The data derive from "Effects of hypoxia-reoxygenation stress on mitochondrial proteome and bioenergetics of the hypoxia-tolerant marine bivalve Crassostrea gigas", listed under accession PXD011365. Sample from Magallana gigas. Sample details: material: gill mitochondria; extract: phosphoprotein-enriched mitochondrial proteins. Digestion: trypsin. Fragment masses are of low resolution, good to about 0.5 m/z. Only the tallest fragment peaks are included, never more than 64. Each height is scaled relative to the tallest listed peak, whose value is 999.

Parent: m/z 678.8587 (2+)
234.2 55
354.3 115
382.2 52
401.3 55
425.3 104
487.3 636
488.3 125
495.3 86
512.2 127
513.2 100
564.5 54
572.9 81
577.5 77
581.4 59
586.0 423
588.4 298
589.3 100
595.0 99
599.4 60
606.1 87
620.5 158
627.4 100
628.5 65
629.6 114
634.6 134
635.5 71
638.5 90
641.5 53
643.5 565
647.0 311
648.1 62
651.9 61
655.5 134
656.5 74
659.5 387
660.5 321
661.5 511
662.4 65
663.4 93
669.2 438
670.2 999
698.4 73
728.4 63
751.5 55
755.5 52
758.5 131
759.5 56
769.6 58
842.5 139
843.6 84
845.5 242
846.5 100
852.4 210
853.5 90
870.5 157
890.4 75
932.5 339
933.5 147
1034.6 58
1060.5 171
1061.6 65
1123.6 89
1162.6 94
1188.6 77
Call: APQQSSVATPGVSK
How sure: very high, 99%
Mods: none | Elemental formula: C57H97N17O21 | Calculated mass: 1355.7045 Da | Bonds covered: 10 of 13 | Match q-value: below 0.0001 | Measured neutral mass: 1355.703 Da | Order not fixed by the main ion series: P10-V12, S13-K14
What each peak is: [(670.2, "precursor-18^2+"), (487.3, "y5"), (643.5, "y13^2+"), (586.0, "y12-18^2+"), (659.5, "y7"), (932.5, "y10"), (588.4, "y6"), (845.5, "y9"), (852.4, "b9-18"), (1060.5, "y11"), (870.5, "b9"), (933.5, "y10 isotope"), (758.5, "y8"), (512.2, "b5"), (488.3, "y5 isotope"), (425.3, "b4"), (589.3, "y6 isotope"), (846.5, "y9 isotope"), (595.0, "y12^2+"), (853.5, "b9-18 isotope"), (1123.6, "b12"), (495.3, "b5-17"), (1188.6, "y12"), (698.4, "b7"), (1061.6, "y11 isotope"), (599.4, "b6"), (581.4, "b6-18"), (769.6, "b8"), (759.5, "y8 isotope"), (234.2, "y2"), (751.5, "b8-18"), (641.5, "y7-18")]